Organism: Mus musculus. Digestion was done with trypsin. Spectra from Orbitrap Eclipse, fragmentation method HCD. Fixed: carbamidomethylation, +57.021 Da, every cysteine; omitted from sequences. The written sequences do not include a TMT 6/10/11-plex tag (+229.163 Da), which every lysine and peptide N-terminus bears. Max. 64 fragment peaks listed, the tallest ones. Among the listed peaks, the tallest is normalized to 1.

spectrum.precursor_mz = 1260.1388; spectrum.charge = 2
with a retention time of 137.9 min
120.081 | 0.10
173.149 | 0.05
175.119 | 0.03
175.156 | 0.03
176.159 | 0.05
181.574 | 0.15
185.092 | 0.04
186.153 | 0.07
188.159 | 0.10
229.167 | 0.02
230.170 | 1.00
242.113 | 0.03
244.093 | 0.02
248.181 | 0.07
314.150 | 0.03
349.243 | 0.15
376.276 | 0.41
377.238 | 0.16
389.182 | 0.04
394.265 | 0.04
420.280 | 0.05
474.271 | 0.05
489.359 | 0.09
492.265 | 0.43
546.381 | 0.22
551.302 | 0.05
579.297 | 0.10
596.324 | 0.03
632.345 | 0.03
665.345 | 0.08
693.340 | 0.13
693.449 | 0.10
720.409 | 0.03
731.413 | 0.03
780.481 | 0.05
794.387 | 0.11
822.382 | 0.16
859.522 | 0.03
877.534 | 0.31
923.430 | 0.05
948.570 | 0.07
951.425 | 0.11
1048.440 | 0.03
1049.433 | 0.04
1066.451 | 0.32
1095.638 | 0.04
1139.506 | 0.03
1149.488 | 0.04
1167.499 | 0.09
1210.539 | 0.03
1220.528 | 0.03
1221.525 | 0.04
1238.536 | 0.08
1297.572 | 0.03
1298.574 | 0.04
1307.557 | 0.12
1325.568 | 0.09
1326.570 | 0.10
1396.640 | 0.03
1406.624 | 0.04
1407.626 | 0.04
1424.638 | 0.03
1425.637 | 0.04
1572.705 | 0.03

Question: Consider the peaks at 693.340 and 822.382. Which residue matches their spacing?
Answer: Peak-to-peak difference 129.042; matches glutamate (E), residue mass 129.043.

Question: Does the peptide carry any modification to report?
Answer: No, there is none to report.

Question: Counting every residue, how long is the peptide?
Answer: 19 residues in total.

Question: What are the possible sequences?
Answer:
1. FDSNEEDTASVFAPSFGLK (0.99)

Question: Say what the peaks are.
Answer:
376.276: y1+
489.359: y2+
546.381: y3+
693.449: y4+
780.481: y5+
877.534: y6+
948.570: y7+
1095.638: y8+
377.238: b1+
492.265: b2+
579.297: b3+
693.340: b4+
822.382: b5+
951.425: b6+
1066.451: b7+
1167.499: b8+
1238.536: b9+
1325.568: b10+
1424.638: b11+
859.522: y6-H2O+
1048.440: b7-H2O+
1049.433: b7-NH3+
1149.488: b8-H2O+
1220.528: b9-H2O+
1307.557: b10-H2O+
1406.624: b11-H2O+
349.243: a1+
551.302: a3+
665.345: a4+
794.387: a5+
923.430: a6+
1139.506: a8+
1210.539: a9+
1297.572: a10+
1396.640: a11+
185.092: internal PS
244.093: internal NE
389.182: internal PSFG
120.081: imm. F
230.170: tag ion
1298.574: a10+ isotope
1326.570: b10+ isotope
1407.626: b11-H2O+ isotope
1425.637: b11+ isotope

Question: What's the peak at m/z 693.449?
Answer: m/z 693.449: y4+, the last 4 residues (FGLK), charge 1+.

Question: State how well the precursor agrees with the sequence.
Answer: Against the calculated m/z of 1260.1389, the error is -0.1 ppm.

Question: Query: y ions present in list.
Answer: y1, y2, y3, y4, y5, y6, y7 and y8.

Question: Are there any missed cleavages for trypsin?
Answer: There are none.